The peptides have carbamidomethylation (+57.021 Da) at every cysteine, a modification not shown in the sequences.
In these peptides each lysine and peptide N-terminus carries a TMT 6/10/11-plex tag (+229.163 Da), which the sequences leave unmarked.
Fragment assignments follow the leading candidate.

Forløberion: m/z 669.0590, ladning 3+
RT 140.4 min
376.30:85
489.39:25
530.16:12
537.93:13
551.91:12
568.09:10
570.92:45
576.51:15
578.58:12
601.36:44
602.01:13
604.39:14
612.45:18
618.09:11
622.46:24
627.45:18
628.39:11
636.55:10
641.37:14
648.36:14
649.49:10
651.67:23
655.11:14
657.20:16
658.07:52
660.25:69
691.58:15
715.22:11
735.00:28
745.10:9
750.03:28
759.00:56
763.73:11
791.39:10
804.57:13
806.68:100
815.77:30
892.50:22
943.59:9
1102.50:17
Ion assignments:
376.30 y1
489.39 y2
551.91 b8(2+)
576.51 y3
601.36 b9(2+)
658.07 b10(2+)
691.58 y4
804.57 y5
806.68 b13-H2O(2+)
815.77 b13(2+)
892.50 b6
1102.50 b8
Match: LFDGTEPIVLDSLK - 0.99
Elemental formula: C87[13C]8H155N17[15N]2O27 | Precursor error: +0.1 ppm | Bonds covered: 7 of 13 | Protein match: BTB/POZ domain-containing protein KCTD1 (KCTD1, Q719H9) | Protein positions: 59-72 | Residues whose order the peaks leave open: L1-E6, P7-I8

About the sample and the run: The sample comes from Homo sapiens. Digest: trypsin. Acquired on Orbitrap Fusion Lumos with CID. Fragment masses are of low resolution, good to about 0.5 m/z.